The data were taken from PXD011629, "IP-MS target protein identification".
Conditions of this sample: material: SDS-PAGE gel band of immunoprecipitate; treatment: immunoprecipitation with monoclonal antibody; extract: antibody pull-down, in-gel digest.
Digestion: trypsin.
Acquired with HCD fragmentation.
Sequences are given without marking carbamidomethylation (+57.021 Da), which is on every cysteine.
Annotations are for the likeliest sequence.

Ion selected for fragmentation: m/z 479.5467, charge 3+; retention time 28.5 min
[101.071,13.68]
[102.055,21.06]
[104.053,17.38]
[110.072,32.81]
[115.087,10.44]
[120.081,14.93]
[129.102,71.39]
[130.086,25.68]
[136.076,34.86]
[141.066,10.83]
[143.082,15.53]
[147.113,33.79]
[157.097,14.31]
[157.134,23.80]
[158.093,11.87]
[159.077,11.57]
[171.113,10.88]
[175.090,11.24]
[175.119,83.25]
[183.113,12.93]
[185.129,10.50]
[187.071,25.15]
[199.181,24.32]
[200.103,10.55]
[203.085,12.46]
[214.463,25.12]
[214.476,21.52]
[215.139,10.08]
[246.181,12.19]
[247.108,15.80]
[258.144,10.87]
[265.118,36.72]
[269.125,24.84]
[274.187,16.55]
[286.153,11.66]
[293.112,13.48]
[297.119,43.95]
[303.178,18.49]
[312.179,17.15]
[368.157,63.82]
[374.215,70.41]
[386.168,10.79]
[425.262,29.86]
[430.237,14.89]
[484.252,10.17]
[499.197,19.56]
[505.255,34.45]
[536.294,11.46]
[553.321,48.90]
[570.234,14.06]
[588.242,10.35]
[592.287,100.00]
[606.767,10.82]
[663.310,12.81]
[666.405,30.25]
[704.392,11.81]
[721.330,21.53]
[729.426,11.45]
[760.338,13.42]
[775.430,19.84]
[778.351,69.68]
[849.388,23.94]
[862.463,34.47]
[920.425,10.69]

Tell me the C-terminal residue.
Residue: arginine (R).

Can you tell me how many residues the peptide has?
Peptide length = 15 residues.

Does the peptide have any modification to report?
The answer is no.

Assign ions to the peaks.
175.119 = y1; 303.178 = y2; 374.215 = y3; 505.255 = y4; 592.287 = y5; 721.330 = y6; 778.351 = y7; 849.388 = y8; 920.425 = y9; 187.071 = b2; 386.168 = b5; 588.242 = b7; 158.093 = y1-NH3; 286.153 = y2-NH3; 760.338 = y7-H2O; 297.119 = b4-H2O; 368.157 = b5-H2O; 499.197 = b6-H2O; 570.234 = b7-H2O; 102.055 = a1; 159.077 = a2; 115.087 = int AA-CO; 143.082 = int AA; 175.090 = int AM-CO; 200.103 = int AQ; 203.085 = int AM; 101.071 = Imm-Q; 104.053 = Imm-M

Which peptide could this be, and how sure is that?
EGGAAMAAGESMAQR
Estimated confidence: 99%

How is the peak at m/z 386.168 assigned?
That peak, m/z 386.168, is b5: the first 5 residues (EGGAA), charge 1+.

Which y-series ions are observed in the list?
y1, y2, y3, y4, y5, y6, y7, y8 and y9.

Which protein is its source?
Oligoribonuclease, mitochondrial (REXO2, Q9Y3B8, Homo sapiens), residues 28 to 42.